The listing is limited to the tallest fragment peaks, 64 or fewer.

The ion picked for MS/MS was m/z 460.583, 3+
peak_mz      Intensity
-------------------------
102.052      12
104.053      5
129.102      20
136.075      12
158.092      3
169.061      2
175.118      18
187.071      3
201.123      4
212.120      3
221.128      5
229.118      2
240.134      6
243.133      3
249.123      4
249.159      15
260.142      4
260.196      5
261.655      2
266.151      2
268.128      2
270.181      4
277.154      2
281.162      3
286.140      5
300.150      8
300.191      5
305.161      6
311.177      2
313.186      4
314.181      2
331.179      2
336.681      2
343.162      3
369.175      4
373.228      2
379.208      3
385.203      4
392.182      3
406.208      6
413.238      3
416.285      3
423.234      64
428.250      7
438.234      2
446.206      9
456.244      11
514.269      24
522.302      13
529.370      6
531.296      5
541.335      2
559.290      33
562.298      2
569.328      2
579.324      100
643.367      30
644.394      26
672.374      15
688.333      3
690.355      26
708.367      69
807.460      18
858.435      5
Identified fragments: 175.118 y1 +R; 423.234 y3 +TF; 212.120 y3^2; 522.302 y4 +V; 261.655 y4^2; 579.324 y5 +G; 708.367 y6 +E; 260.142 b2 +MK; 331.179 b3 +A; 446.206 b4 +D; 559.290 b5 +L; 672.374 b6 +L; 858.435 b8 +EG; 158.092 y1-NH3; 305.161 y2-NH3; 406.208 y3-NH3; 562.298 y5-NH3; 281.162 y5-H2O^2; 690.355 y6-H2O; 531.296 a5; 187.071 AD internal; 201.123 VT internal; 221.128 TF-CO internal; 229.118 DL internal; 243.133 LE internal; 249.123 TF internal; 268.128 EGV-H2O internal; 286.140 EGV internal; 413.238 ADLL internal; 428.250 KADL internal; 104.053 imm. M
Best hit: MKADLLEGVTFR (secure, 98%)
Modifications: none
Monoisotopic mass: 1378.7279 Da
Intensity explained: 63%
Cleavages seen: 9 of 11
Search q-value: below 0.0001
Organism: Sordaria macrospora
Precursor neutral mass: 1378.727 Da
Looks chimeric with: LYDLGVLK (2+, m/z 460.78): 260.196 y2; 277.154 b2; 392.182 b3; 416.285 y4; 529.370 y5; 644.394 y6; 807.460 y7

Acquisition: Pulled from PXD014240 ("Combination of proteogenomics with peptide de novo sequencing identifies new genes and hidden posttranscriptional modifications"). Species sampled: Sordaria macrospora. The sample: strain: R19027 (wild type); genotype: wild type; genome: PRJNA391581; material: mycelium; time: 7 days; medium: BMM liquid medium; method: trypsin digestion, pH 8. Proteins were subjected to digestion with trypsin.